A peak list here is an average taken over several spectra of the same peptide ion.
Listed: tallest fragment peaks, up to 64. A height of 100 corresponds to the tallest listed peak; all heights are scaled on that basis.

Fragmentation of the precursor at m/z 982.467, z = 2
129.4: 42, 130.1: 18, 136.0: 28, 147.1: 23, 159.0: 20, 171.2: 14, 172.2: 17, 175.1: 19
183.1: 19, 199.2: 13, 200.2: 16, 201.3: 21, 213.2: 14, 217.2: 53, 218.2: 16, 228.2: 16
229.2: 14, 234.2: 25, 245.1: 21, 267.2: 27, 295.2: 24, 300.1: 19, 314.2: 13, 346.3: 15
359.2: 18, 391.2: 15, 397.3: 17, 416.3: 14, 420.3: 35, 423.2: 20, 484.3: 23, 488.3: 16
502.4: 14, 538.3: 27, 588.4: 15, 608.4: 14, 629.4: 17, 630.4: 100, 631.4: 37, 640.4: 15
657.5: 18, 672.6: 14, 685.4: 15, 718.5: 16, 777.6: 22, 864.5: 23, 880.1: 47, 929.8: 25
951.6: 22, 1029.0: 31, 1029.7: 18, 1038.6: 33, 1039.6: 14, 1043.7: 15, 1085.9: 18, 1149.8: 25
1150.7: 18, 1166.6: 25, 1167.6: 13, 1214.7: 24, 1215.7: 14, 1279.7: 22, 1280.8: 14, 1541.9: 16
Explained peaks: y1 +K = 147.1 | y2 +S = 234.2 | y3 +W = 420.3 | y5 +PL = 630.4 | y6 +F = 777.6 | y7 +S = 864.5 | y8 +S = 951.6 | y9 +S = 1038.6 | y10 +Q = 1166.6 | y11 +L = 1279.7 | y11^2 = 640.4 | y13 +DF = 1541.9 | b2 +M[+15.9949]F = 295.2 | b3 +Q = 423.2 | b4 +D = 538.3 | b5 +F = 685.4 | y1-NH3 = 130.1 | y2-NH3 = 217.2 | a2 = 267.2 | Imm-W = 159.0 | y5 M+1 = 631.4 | y9 M+1 = 1039.6 | y10 M+1 = 1167.6 | y11 M+1 = 1280.8
Candidate: M[+15.9949]FQDFLQSSSFPLWSK
Est. probability: 0.99
Formula: C92H130N20O26S
Matched intensity: 46%
Bonds covered: 13 of 15
Order not fixed by the main ion series: M1-F2, P12-L13

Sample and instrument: organism=Zea mays. Peptides were fragmented with HCD. The fragment scans are low resolution (about ±0.5 m/z).